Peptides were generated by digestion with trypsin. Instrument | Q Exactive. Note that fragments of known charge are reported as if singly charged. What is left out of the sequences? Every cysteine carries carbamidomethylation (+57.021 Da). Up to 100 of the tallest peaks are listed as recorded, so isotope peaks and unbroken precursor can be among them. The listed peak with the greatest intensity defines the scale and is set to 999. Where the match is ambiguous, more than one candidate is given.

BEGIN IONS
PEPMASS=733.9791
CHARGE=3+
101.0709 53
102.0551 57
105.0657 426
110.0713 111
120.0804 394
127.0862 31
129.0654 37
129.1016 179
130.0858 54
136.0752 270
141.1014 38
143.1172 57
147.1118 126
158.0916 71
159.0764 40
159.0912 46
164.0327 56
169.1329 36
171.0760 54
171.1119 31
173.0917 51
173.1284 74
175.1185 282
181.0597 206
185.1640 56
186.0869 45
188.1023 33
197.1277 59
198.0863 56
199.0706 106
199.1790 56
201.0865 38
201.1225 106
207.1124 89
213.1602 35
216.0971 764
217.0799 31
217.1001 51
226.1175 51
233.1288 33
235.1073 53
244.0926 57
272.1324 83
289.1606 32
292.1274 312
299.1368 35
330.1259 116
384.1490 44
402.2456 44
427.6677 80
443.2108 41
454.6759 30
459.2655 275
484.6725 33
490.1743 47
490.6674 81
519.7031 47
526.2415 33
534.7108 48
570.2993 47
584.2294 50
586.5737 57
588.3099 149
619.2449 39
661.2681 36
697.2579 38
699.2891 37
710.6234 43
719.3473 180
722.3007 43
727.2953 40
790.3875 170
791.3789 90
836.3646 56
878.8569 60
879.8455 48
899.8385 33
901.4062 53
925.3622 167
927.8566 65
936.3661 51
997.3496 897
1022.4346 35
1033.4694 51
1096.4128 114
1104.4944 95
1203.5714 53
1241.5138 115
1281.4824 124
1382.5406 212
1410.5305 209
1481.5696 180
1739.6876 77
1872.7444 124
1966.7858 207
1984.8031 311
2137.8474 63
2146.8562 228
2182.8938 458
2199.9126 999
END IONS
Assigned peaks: 101.0709 -> imm Q; 102.0551 -> imm E; 143.1172 -> internal VA-CO; 158.0916 -> y1-NH3; 171.1119 -> internal VA; 173.0917 -> internal EA-CO; 175.1185 -> y1; 186.0869 -> internal NA; 188.1023 -> a2; 198.0863 -> b2-H2O; 199.0706 -> b2-NH3; 201.0865 -> internal EA; 216.0971 -> b2; 217.1001 -> b2 iso1; 244.0926 -> internal NE; 272.1324 -> y2-NH3; 289.1606 -> y2; 402.2456 -> y3; 459.2655 -> y4; 570.2993 -> y5-H2O; 588.3099 -> y5; 719.3473 -> y6; 722.3007 -> y13^2; 790.3875 -> y7; 878.8569 -> y16^2; 901.4062 -> y8-H2O; 927.8566 -> y17-NH3^2; 936.3661 -> y17^2; 997.3496 -> b9; 1033.4694 -> y9; 1096.4128 -> b10; 1104.4944 -> y10; 1203.5714 -> y11; 1281.4824 -> b12; 1382.5406 -> a13; 1410.5305 -> b13; 1481.5696 -> b14; 1739.6876 -> y16-NH3; 1966.7858 -> y18-H2O; 1984.8031 -> y18; 2199.9126 -> parent
Interpretation: SQLDNAQSDVANEAMEGINR with a calcium ion in place of two protons (+37.947 Da); the site is not settled
Est. probability: 90%
Lower-ranked matches: -